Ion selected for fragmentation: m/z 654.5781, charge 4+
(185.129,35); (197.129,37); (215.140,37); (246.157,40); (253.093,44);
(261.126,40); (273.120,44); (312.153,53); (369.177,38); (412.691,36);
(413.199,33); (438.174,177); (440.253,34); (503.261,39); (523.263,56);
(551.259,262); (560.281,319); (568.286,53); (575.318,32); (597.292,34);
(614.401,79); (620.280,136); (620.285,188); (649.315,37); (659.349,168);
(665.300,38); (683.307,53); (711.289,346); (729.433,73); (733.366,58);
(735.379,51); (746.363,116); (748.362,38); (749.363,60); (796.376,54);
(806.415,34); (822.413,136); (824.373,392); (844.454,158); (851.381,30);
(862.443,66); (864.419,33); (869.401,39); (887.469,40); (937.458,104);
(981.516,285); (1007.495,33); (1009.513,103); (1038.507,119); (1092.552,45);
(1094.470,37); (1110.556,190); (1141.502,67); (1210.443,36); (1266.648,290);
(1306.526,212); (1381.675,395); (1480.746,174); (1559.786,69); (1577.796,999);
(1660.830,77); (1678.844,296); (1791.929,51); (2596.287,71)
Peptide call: HDGQIC(+57.02)LLTPVDGVEHDDNLIVR
P(correct): 0.99
Modified residues: carbamidomethylation on C6; Molecular formula: C111H179N33O38S; Precursor error: +0.9 ppm; Bond coverage: 15 of 22; Protein match: 4-diphosphocytidyl-2-C-methyl-D-erythritol kinase (ispE, A0A7H8UG61); Location: 47-69; Taxon: Enterobacter cloacae; Stretches of unproven order: H1-D2, G3-Q4, G13-V14, N19-R23
Peak labels:
(185.129,35) ?; (197.129,37) internal-PV; (215.140,37) internal-LT; (246.157,40) ?; (253.093,44) b2;
(261.126,40) ?; (273.120,44) ?; (312.153,53) ?; (369.177,38) internal-PVDG; (412.691,36) b7(2+);
(413.199,33) ?; (438.174,177) b4; (440.253,34) ?; (503.261,39) ?; (523.263,56) a5;
(551.259,262) b5; (560.281,319) y15(3+); (568.286,53) b10(2+); (575.318,32) ?; (597.292,34) internal-PVDGVE;
(614.401,79) y5; (620.280,136) ?; (620.285,188) ?; (649.315,37) ?; (659.349,168) ?;
(665.300,38) ?; (683.307,53) ?; (711.289,346) b6; (729.433,73) y6; (733.366,58) ?;
(735.379,51) ?; (746.363,116) ?; (748.362,38) ?; (749.363,60) ?; (796.376,54) a7;
(806.415,34) ?; (822.413,136) ?; (824.373,392) b7; (844.454,158) y7; (851.381,30) ?;
(862.443,66) ?; (864.419,33) ?; (869.401,39) ?; (887.469,40) y16-H2O(2+); (937.458,104) b8;
(981.516,285) y8; (1007.495,33) ?; (1009.513,103) ?; (1038.507,119) b9; (1092.552,45) y9-H2O;
(1094.470,37) ?; (1110.556,190) y9; (1141.502,67) ?; (1210.443,36) ?; (1266.648,290) y11;
(1306.526,212) ?; (1381.675,395) y12; (1480.746,174) y13; (1559.786,69) y14-H2O; (1577.796,999) y14;
(1660.830,77) y15-H2O; (1678.844,296) y15; (1791.929,51) y16; (2596.287,71) ?

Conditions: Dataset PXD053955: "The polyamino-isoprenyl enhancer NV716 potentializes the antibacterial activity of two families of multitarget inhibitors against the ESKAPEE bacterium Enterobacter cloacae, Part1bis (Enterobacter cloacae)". The sample was prepared from Enterobacter cloacae. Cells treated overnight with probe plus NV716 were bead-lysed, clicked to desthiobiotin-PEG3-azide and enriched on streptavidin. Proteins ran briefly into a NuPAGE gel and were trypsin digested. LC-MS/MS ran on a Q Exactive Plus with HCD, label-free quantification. The sample: strain: ATCC 23355; material: cell lysate; extract: streptavidin enrichment of click-labelled proteins. Digestion of the proteins employed trypsin. The instrument in this experiment was Q Exactive Plus. Fragments with a clear isotope pattern were recalculated as singly charged ions.